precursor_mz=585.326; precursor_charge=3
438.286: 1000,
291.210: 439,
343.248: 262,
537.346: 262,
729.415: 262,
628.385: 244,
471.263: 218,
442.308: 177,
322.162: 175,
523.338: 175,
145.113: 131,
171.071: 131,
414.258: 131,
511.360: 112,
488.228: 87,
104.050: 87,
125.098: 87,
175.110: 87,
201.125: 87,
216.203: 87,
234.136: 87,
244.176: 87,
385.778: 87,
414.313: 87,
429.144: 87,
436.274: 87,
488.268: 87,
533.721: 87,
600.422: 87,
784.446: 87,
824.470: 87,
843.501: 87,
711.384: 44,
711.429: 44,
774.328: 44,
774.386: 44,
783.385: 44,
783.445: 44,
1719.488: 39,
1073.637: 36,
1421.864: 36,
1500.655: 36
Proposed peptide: (itraq4)-VVVADTLEDMVFK(itraq4) - very strong, 99%
Mods: an iTRAQ 4-plex tag on the N-terminus and an iTRAQ 4-plex tag on K13
Theoretical neutral mass: 1752.9575 Da
Explained intensity: 54%
Bonds covered: 9 of 12
Residues the ladder does not order: A4-D5, L7-E8, D9-M10
Identified fragments: {"438.286": "y2", "291.210": "y1", "343.248": "b2", "537.346": "y3", "729.415": "b6", "628.385": "b5", "442.308": "b3", "104.050": "imm. M", "244.176": "b1", "414.313": "a3", "824.470": "b7-H2O", "711.429": "b6-H2O", "783.445": "y5"}

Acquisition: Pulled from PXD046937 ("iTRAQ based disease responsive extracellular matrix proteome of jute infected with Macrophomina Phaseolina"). Taxon: Corchorus olitorius. The sample: run type: fraction series; material: seedling extracellular matrix; extract: CaCl2-extracted cell wall proteins; itraq mix: uninfected control (114), Macrophomina phaseolina infected 24 h (115), 48 h (116), 96 h (117); fraction: SCX fraction 7. Proteins were proteolysed with trypsin. The instrument was TripleTOF 6600.